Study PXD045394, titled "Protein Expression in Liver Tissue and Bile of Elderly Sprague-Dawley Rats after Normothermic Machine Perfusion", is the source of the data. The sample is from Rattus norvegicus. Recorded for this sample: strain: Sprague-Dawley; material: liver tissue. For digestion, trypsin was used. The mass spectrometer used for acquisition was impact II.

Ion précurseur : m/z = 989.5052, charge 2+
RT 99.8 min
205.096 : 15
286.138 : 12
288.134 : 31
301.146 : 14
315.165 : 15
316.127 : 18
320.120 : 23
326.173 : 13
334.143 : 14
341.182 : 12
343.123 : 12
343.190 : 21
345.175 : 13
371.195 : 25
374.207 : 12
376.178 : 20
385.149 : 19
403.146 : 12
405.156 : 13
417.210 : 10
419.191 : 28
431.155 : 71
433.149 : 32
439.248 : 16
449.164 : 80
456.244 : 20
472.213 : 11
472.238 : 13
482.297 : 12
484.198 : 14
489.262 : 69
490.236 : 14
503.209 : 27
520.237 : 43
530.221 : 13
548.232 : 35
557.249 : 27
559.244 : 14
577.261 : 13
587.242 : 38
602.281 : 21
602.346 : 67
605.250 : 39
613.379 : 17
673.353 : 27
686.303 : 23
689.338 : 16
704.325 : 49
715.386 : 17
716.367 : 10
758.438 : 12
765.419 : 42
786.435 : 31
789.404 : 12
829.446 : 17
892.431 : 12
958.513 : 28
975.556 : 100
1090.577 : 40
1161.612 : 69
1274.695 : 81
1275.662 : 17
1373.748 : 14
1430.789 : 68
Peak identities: {"376.178": "y3", "489.262": "y4", "602.346": "y5", "765.419": "y6", "975.556": "y8", "1090.577": "y9", "1161.612": "y10", "1274.695": "y11", "1373.748": "y12", "1430.789": "y13", "334.143": "b3", "449.164": "b4", "548.232": "b5", "605.250": "b6", "704.325": "b7", "472.238": "y4-NH3", "958.513": "y8-NH3", "316.127": "b3-H2O", "431.155": "b4-H2O", "530.221": "b5-H2O", "587.242": "b6-H2O", "686.303": "b7-H2O", "520.237": "a5", "577.261": "a6", "205.096": "GF internal", "326.173": "DPL internal", "374.207": "PLY internal", "419.191": "GFDV internal", "456.244": "ILDN internal"}
Suggested sequence: EGFDVGVIADPLYILDNK
Confidence: near certain
Theoretical neutral mass: 1977.0095 Da | Precursor mass error: -6.9 ppm | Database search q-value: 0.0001 | Precursor neutral mass: 1976.996 Da | Residues whose order the peaks leave open: E1-F3, P11-L12, D16-K18